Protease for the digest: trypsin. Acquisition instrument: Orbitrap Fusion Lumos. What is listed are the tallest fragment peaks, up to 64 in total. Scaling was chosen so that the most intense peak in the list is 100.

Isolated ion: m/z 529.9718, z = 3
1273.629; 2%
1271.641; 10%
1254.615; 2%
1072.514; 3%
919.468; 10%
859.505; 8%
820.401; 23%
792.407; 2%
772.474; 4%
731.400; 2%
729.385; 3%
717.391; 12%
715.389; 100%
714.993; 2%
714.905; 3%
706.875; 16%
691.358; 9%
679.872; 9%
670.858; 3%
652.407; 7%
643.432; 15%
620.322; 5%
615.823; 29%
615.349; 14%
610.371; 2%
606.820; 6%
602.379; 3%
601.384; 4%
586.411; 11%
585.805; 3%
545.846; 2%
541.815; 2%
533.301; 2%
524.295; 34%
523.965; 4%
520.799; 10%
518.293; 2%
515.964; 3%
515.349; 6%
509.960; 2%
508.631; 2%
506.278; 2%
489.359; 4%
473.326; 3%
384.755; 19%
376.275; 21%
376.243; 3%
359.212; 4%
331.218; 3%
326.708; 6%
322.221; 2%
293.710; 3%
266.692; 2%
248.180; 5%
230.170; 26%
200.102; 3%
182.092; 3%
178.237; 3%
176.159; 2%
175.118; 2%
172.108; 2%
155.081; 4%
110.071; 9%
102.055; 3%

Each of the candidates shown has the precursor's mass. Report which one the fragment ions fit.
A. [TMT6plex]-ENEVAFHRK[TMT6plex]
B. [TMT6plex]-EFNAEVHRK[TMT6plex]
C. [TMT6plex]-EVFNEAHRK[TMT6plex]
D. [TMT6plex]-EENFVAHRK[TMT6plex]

Option B, [TMT6plex]-EFNAEVHRK[TMT6plex]. How many b and y ions does each candidate match? 6 for A, 12 for B, 6 for C and 6 for D.

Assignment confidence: 99%
Labelled peaks:
524.295	precursor-NH3+++
230.170	intact tag
820.401	b5+
376.275	y1+
384.755	y4++
615.349	y8++
919.468	b6+
691.358	b4+
110.071	Imm-H
652.407	y3-NH3+
606.820	b8++
326.708	y3-NH3++
515.349	y2-NH3+
620.322	b3+
359.212	b1+
523.965	precursor-H2O+++
376.243	y4-NH3++
331.218	a1+
102.055	Imm-E
541.815	y7++
506.278	b2+
533.301	y7-NH3++
792.407	a5+
266.692	y2++